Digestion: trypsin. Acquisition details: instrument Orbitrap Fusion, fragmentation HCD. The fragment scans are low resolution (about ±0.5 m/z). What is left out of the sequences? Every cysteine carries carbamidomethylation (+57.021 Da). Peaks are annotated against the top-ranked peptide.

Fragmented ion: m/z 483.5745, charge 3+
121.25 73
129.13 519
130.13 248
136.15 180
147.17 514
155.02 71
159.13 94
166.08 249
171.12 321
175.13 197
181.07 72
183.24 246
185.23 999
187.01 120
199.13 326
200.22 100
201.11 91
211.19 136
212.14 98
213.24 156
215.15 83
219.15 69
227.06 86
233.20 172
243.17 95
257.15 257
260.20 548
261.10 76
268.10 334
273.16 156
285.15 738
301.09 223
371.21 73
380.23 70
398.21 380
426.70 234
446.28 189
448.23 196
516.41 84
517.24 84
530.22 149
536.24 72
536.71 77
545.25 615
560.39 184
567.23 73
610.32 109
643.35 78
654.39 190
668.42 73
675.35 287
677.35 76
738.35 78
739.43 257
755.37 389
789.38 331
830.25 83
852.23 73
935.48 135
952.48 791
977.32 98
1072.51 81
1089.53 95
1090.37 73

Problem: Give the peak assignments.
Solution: 147.17 [y1], 260.20 [y2], 446.28 [y4], 560.39 [y5], 789.38 [y7], 952.48 [y8], 1089.53 [y9], 545.25 [y9(2+)], 213.24 [b2], 129.13 [y1-H2O], 243.17 [y2-NH3], 371.21 [y3-H2O], 1072.51 [y9-NH3], 536.24 [y9-H2O(2+)], 185.23 [a2], 675.35 [y6 or y11(2+)], 136.15 [immonium Y], 1090.37 [y9 isotope]

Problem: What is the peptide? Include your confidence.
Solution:
- VLFHYNDNGELK	0.99